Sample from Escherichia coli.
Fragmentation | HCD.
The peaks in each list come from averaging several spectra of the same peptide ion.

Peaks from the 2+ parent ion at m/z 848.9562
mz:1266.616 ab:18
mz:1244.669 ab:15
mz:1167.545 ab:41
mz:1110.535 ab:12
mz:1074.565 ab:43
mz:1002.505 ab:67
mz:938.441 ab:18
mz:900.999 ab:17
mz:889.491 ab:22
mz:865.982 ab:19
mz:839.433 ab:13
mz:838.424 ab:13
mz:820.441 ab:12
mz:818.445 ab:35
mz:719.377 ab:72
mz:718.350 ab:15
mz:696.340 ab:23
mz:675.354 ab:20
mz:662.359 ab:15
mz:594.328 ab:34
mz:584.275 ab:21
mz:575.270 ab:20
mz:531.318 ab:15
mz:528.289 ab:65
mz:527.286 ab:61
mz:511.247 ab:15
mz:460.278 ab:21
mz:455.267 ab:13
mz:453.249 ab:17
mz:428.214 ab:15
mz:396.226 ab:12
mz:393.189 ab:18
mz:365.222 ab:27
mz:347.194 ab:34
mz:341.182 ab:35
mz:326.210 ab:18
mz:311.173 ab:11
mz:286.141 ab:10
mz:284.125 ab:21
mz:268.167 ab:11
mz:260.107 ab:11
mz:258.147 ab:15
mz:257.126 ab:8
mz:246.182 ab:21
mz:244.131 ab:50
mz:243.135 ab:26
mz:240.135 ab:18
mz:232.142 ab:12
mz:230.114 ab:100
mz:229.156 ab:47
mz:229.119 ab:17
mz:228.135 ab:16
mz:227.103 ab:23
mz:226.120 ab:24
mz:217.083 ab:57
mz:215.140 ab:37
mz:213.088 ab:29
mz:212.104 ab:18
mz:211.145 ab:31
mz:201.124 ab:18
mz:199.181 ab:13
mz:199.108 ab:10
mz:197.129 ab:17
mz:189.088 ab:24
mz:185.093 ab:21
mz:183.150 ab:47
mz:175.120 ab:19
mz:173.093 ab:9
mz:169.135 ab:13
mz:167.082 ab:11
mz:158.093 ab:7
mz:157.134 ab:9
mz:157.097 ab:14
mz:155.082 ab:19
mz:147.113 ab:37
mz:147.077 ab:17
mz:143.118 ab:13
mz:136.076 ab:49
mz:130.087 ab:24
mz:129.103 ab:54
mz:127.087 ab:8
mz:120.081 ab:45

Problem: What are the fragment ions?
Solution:
- y7, 719.38
- y1-H2O, 129.10
- y11, 1074.57
- y1, 147.11
- y8, 818.45
- y3, 347.19
- y12++, 594.33
- y1-NH3, 130.09
- y9, 889.49
- y4, 460.28
- b2, 155.08
- b5, 453.25
- AVG internal, 228.14
- y13, 1244.67
- y5, 531.32
- y6, 662.36
- y2-H2O, 258.15
- PLGQ internal, 396.23
- y17++, 820.44
- GMA internal, 260.11
- b3, 268.17
- a2, 127.09
- ANA internal, 257.13

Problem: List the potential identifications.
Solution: GPLGQGIANAVGMAIAEK - 99%

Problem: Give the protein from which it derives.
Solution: Transketolase 1 (tktA, P27302), residues 114 to 131.

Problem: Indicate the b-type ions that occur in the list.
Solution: b2, b3 and b5.

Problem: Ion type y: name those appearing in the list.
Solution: y1, y3, y4, y5, y6, y7, y8, y9, y11, y12, y13 and y17.